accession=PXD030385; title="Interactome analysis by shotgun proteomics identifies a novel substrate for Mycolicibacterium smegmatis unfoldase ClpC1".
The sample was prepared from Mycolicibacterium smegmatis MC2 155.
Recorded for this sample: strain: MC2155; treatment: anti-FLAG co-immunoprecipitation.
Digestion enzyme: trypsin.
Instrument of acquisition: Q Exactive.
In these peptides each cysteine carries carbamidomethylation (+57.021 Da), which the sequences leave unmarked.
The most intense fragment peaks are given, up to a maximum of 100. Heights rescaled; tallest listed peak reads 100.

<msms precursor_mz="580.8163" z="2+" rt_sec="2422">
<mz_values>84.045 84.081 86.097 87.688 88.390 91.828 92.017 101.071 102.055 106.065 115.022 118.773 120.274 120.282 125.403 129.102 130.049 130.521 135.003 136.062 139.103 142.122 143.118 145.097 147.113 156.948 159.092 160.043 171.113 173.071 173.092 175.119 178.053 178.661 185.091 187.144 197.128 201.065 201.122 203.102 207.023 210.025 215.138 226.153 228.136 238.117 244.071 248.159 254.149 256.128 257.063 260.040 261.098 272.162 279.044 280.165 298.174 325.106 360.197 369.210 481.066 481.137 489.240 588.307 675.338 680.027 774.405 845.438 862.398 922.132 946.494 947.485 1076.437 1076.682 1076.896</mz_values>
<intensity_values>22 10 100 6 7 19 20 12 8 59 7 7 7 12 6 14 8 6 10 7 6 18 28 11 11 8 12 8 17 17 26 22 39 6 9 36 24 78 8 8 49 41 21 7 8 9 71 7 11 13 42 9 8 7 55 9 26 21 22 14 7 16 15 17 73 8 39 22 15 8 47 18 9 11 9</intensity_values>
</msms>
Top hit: ITTAVSVEGQR (99%)
Calculated mass: 1159.6197 Da | Explained intensity: 36% | Cleavages seen: 8 of 10 | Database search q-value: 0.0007 | Organism: Mycolicibacterium smegmatis
Fragment ions: 86.097 [imm L/I], 675.338 [y6], 946.494 [y9], 774.405 [y7], 187.144 [a2], 298.174 [b3-H2O], 197.128 [b2-H2O], 175.119 [y1], 360.197 [y3], 845.438 [y8], 84.045 [imm E-H2O], 215.138 [b2], 588.307 [y5], 489.240 [y4], 369.210 [b4-H2O], 101.071 [imm Q], 254.149 [internal TAV-H2O], 102.055 [imm E], 272.162 [internal TAV]